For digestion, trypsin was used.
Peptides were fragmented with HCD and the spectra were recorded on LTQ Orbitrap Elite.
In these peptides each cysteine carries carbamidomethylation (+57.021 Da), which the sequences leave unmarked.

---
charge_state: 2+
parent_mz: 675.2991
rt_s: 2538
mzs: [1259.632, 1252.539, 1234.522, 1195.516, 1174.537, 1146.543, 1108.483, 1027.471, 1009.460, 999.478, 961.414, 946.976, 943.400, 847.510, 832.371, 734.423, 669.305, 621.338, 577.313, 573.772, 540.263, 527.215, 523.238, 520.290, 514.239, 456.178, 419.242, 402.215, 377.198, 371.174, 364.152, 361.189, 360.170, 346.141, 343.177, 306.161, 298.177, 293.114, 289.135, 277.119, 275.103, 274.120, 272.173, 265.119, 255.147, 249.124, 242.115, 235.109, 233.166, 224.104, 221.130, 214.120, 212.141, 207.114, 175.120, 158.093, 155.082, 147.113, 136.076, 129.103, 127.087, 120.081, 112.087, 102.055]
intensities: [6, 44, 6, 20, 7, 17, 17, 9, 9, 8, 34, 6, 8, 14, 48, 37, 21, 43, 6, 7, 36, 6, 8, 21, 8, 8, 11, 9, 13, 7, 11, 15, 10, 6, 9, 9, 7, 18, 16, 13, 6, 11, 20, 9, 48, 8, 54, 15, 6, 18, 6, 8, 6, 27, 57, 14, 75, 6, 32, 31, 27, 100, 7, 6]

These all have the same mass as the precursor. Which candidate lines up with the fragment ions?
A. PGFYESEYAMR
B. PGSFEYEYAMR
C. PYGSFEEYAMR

Choice B, PGSFEYEYAMR. In terms of matched b and y ions, the counts are 8 for A, 12 for B and 6 for C.

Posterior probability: 99%
Interpreted peaks:
120.081 F immonium
155.082 b2
175.120 y1
242.115 b3
832.371 y6
1252.539 y10
540.263 y4
961.414 y7
136.076 Y immonium
207.114 SF-CO internal
127.087 a2
669.305 y5
1195.516 y9
224.104 b3-H2O
293.114 EY internal
1108.483 y8
289.135 y2-NH3
235.109 SF internal
158.093 y1-NH3
277.119 FE internal
377.198 y3
364.152 SFE internal
360.170 y3-NH3
265.119 EY-CO internal
306.161 y2
456.178 YEY internal
943.400 y7-H2O
523.238 y4-NH3
249.124 FE-CO internal
214.120 a3
112.087 R-NH3 immonium
371.174 b4-H2O
275.103 EY-H2O internal
1234.522 y10-H2O
102.055 E immonium
346.141 SFE-H2O internal
527.215 SFEY internal